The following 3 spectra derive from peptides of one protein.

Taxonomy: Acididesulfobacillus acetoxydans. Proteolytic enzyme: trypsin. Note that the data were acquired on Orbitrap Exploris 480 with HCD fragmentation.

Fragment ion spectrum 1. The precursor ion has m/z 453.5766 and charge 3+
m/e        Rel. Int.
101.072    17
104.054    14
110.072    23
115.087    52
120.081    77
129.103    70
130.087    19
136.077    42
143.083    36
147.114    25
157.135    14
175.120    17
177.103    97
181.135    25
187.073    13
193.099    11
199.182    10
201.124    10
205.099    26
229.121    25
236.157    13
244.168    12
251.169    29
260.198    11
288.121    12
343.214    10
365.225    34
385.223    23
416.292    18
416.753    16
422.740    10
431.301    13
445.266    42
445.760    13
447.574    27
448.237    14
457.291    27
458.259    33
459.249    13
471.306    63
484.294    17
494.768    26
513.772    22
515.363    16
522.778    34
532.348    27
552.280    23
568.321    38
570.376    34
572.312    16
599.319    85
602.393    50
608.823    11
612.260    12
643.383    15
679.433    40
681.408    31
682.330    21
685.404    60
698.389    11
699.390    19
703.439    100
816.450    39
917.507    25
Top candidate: AALDATMDLGRPK
Posterior probability: 99%
Peak labels: 104.054 Imm-M; 115.087 a2; 129.103 y1-H2O; 130.087 y1-NH3; 143.083 b2; 147.114 y1; 244.168 y2; 288.121 int. DAT; 447.574 p-H2O³⁺; 457.291 y4; 459.249 y8²⁺; 494.768 y9²⁺; 552.280 y10²⁺; 570.376 y5; 608.823 y11²⁺; 685.404 y6; 816.450 y7; 917.507 y8
Looks chimeric with: RIDVDVQTGKVK [z=3] - 385.223 b3; 431.301 y4; 484.294 b4; 532.348 y5; 599.319 b5; 698.389 b6

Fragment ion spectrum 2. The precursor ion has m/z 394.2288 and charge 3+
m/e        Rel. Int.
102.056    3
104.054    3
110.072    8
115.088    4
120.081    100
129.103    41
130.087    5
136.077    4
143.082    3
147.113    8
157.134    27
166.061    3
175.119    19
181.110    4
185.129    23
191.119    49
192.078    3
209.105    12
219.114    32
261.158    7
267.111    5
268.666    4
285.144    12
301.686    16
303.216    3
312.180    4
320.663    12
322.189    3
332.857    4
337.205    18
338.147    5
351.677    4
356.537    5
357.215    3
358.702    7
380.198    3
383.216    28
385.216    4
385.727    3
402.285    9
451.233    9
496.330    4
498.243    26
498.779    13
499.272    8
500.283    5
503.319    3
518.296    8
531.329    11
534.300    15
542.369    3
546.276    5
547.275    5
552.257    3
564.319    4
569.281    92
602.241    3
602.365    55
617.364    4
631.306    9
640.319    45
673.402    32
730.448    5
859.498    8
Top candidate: IAHEIVEKNK
Posterior probability: 99%
Peak labels: 102.056 Imm-E; 110.072 Imm-H; 129.103 y1-H2O; 130.087 y1-NH3; 147.113 y1; 157.134 a2; 185.129 b2; 261.158 y2; 322.189 b3; 332.857 y8³⁺; 356.537 y9³⁺; 357.215 y6-NH3²⁺; 451.233 b4; 498.779 y8²⁺; 500.283 y4-H2O; 518.296 y4; 534.300 y9²⁺; 564.319 b5; 617.364 y5; 730.448 y6; 859.498 y7
Looks chimeric with: FAADAHR [z=2] - 175.119 y1; 219.114 b2; 312.180 y2; 383.216 y3; 498.243 y4; 569.281 y5; 640.319 y6

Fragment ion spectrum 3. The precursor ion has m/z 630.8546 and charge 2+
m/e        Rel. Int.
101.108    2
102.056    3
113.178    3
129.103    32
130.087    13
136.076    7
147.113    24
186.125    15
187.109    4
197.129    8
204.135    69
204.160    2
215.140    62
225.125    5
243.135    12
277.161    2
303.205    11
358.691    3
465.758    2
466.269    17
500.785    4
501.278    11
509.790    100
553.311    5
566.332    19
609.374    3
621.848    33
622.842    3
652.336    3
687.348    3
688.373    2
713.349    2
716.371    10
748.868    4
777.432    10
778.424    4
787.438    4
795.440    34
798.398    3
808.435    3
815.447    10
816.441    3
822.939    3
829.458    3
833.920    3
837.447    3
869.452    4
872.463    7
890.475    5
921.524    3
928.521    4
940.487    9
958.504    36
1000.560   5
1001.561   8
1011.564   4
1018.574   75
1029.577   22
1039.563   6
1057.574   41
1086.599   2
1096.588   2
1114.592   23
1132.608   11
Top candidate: ELPIRADYVGK
Posterior probability: 99%
Peak labels: 101.108 Imm-K; 102.056 a1; 129.103 y1-H2O; 130.087 y1-NH3; 136.076 Imm-Y; 147.113 y1; 186.125 y2-H2O; 187.109 y2-NH3; 204.135 y2; 215.140 a2; 225.125 b2-H2O; 243.135 b2; 303.205 y3; 466.269 y4; 500.785 y9-H2O²⁺; 501.278 y9-NH3²⁺; 509.790 y9²⁺; 553.311 int. PIRAD; 566.332 y10²⁺; 609.374 b5; 621.848 p-H2O²⁺; 652.336 y6; 716.371 int. PIRADY; 777.432 b7-H2O; 795.440 b7; 808.435 y7; 921.524 y8; 940.487 b8-H2O; 958.504 b8; 1000.560 y9-H2O; 1018.574 y9; 1029.577 a9; 1039.563 b9-H2O; 1057.574 b9; 1086.599 a10; 1096.588 b10-H2O; 1114.592 b10

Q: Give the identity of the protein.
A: Bifunctional protein PyrR (pyrR, A0A8S0X6W9).

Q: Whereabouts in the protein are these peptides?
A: IAHEIVEKNK (22-31), AALDATMDLGRPK (116-128), ELPIRADYVGK (142-152).

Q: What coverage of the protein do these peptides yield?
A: Coverage = 34/184 residues = 18%.